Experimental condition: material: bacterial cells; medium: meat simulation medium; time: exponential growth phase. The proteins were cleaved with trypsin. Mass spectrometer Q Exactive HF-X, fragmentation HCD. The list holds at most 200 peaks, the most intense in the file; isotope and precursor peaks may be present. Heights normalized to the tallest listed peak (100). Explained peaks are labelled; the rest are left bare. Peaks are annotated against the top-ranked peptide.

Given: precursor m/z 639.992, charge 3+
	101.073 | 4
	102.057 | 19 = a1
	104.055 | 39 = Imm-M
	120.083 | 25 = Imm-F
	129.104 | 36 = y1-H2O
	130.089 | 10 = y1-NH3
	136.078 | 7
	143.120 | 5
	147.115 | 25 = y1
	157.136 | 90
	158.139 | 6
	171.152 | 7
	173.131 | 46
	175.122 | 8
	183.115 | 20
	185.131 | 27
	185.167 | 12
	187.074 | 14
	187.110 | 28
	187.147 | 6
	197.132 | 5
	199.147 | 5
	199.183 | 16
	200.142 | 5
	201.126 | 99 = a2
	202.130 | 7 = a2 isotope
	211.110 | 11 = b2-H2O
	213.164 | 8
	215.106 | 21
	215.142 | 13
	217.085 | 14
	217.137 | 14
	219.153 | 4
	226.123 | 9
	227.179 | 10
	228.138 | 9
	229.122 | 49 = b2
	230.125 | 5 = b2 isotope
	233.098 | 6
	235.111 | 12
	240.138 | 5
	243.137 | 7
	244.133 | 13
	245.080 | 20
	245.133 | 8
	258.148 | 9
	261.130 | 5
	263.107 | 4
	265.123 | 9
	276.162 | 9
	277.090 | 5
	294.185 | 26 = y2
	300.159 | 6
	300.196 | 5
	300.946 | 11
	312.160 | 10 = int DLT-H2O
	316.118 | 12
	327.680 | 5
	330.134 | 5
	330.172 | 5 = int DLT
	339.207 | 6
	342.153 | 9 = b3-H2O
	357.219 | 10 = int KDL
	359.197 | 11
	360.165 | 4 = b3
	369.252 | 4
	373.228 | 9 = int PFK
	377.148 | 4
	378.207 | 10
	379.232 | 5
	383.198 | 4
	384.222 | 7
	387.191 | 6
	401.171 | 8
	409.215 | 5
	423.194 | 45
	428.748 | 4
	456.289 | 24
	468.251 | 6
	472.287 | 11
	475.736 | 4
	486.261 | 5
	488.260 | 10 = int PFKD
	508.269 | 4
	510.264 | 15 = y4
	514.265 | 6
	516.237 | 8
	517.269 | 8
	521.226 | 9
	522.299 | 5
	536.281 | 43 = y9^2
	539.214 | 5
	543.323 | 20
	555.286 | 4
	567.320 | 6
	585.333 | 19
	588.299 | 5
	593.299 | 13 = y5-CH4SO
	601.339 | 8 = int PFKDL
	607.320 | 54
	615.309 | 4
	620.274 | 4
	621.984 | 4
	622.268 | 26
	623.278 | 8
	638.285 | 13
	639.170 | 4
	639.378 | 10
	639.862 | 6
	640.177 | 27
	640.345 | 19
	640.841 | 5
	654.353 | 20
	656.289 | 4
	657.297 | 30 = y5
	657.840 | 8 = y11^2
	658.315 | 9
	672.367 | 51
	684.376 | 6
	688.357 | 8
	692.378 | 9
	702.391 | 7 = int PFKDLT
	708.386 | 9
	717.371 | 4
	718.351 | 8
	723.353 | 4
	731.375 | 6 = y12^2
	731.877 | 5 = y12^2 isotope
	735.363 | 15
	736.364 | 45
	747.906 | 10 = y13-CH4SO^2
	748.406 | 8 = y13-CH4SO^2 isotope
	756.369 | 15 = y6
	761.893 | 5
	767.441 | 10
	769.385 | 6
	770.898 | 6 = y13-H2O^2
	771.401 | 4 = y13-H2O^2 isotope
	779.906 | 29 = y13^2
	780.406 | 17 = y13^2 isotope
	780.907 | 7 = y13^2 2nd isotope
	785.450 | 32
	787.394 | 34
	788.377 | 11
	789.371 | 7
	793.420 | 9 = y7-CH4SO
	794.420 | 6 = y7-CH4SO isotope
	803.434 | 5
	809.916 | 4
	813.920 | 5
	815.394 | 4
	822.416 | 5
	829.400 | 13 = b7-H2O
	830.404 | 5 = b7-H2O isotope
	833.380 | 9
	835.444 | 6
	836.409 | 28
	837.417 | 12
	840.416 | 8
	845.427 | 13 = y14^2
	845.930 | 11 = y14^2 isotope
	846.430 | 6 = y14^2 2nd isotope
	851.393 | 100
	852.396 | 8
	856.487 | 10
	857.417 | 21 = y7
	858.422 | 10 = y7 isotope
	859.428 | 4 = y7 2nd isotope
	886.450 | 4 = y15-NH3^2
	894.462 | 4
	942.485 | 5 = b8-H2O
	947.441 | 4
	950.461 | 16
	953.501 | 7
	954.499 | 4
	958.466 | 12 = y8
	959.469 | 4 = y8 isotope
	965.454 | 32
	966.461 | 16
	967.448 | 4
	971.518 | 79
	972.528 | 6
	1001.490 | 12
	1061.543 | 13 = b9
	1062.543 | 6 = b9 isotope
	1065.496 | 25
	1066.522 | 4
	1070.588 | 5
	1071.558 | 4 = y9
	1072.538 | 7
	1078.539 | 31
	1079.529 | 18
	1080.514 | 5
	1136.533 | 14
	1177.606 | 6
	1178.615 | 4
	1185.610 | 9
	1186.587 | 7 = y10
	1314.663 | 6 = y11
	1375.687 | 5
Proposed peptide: EVMPFKDLTTVM(+15.99)SEFK
Assignment confidence: 0.99
Intensity explained: 30%
Source protein: Probable DNA-directed RNA polymerase subunit delta (rpoE, A0A1D2LST6)
Position in protein: 29-44